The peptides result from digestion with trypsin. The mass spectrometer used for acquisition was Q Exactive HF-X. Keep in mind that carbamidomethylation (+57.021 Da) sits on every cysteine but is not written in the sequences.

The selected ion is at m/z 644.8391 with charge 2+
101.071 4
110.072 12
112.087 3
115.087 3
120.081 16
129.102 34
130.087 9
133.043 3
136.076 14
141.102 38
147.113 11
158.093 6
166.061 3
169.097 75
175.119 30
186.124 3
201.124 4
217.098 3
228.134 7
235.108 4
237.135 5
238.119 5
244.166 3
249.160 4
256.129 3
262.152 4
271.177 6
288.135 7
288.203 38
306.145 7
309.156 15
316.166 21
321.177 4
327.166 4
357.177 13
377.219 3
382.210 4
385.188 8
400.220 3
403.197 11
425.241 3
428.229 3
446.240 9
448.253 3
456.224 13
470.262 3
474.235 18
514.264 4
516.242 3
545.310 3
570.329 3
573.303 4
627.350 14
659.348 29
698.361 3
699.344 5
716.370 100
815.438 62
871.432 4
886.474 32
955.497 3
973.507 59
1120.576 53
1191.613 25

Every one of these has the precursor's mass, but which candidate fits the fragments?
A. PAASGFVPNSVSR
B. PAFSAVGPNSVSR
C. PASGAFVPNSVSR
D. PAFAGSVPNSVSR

Option B.

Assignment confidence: 0.99
Assigned peaks: 175.119 y1, 262.152 y2, 448.253 y4, 659.348 y6, 716.370 y7, 815.438 y8, 886.474 y9, 973.507 y10, 1120.576 y11, 1191.613 y12, 169.097 b2, 316.166 b3, 403.197 b4, 474.235 b5, 573.303 b6, 158.093 y1-NH3, 698.361 y7-H2O, 699.344 y7-NH3, 955.497 y10-H2O, 385.188 b4-H2O, 456.224 b5-H2O, 141.102 a2, 446.240 a5, 545.310 a6, 217.098 int FS-H2O, 228.134 int AVG, 235.108 int FS, 288.135 int AFS-H2O, 306.145 int AFS, 112.087 Imm-R-NH3, 120.081 Imm-F